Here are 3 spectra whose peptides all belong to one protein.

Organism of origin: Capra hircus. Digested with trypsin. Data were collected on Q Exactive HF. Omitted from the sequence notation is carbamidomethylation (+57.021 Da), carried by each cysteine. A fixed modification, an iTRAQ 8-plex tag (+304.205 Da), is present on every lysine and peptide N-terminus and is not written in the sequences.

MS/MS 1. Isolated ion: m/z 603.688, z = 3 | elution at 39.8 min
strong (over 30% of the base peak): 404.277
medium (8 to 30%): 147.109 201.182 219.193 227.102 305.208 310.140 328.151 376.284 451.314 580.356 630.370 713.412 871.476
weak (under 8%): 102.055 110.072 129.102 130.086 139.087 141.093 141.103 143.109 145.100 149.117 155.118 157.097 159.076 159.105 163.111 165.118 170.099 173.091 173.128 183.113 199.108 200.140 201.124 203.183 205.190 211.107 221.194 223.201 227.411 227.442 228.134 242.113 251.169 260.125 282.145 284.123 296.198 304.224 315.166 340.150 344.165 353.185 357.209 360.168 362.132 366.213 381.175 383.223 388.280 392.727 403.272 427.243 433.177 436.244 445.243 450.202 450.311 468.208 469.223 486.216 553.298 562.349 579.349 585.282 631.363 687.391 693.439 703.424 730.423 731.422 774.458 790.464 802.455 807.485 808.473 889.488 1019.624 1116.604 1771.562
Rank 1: VPETASLNLEK
Match probability: 99%
Lower-ranked matches: none in contention
Matched peaks:
- E immonium, 102.055
- internal AS, 159.076
- internal TA, 173.091
- internal SL-CO, 173.128
- internal SL-H2O, 183.113
- internal PE-CO, 199.108
- internal SL, 201.124
- internal PE, 227.102
- internal LN, 228.134
- intact tag, 305.208
- internal SLN, 315.166
- a1, 376.284
- b1, 404.277
- y1, 451.314
- internal PETAS, 486.216
- y2-H2O, 562.349
- y2, 580.356
- b3, 630.370
- y3, 693.439
- a4, 703.424
- b4-H2O, 713.412
- b4, 731.422
- a5, 774.458
- y4-NH3, 790.464
- b5, 802.455
- y4, 807.485
- b6-H2O, 871.476
- b6, 889.488
- b8, 1116.604

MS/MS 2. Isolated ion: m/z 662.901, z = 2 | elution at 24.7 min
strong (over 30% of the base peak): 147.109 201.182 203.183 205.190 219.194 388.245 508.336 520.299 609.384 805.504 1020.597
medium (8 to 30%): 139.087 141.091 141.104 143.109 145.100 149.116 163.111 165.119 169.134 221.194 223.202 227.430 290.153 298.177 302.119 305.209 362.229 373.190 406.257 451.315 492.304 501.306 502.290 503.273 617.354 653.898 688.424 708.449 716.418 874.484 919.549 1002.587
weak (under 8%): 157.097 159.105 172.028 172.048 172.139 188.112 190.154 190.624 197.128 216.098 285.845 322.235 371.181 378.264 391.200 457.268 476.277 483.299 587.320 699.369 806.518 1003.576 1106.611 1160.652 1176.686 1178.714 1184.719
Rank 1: TNPVTGK
Match probability: 99%
Lower-ranked matches: none in contention
Matched peaks:
- intact tag, 305.209
- a1, 378.264
- b1, 406.257
- y1, 451.315
- a2, 492.304
- b2-H2O, 502.290
- b2-NH3, 503.273
- y2, 508.336
- b2, 520.299
- y3, 609.384
- b3, 617.354
- precursor-H2O(2+), 653.898
- a4, 688.424
- y4, 708.449
- b4, 716.418
- y5, 805.504
- b6, 874.484
- y6, 919.549

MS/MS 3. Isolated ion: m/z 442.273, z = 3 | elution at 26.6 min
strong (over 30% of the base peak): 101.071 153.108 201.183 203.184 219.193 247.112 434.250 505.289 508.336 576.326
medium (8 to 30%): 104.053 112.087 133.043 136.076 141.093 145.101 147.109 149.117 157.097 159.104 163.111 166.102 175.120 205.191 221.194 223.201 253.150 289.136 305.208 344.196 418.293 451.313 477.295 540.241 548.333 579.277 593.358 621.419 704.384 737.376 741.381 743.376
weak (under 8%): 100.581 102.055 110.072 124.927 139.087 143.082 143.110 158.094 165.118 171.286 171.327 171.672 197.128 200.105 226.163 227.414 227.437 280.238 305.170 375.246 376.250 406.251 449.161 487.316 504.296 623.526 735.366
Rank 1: EAAQLGK
Match probability: 99%
Lower-ranked matches: none in contention
Matched peaks:
- Q immonium, 101.071
- E immonium, 102.055
- y1(2+), 226.163
- y4(2+), 375.246
- b1, 434.250
- y1, 451.313
- a2, 477.295
- b2, 505.289
- y2, 508.336
- a3, 548.333
- b3, 576.326
- y3, 621.419
- b4, 704.384

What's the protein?
thioredoxin-disulfide reductase (NADPH) (TXNRD2, A0A8C2S5F3).

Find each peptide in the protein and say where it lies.
EAAQLGK (24-30), VPETASLNLEK (447-457), TNPVTGK (462-468).

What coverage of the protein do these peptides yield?
They account for 25 of the protein's 650 residues (4%).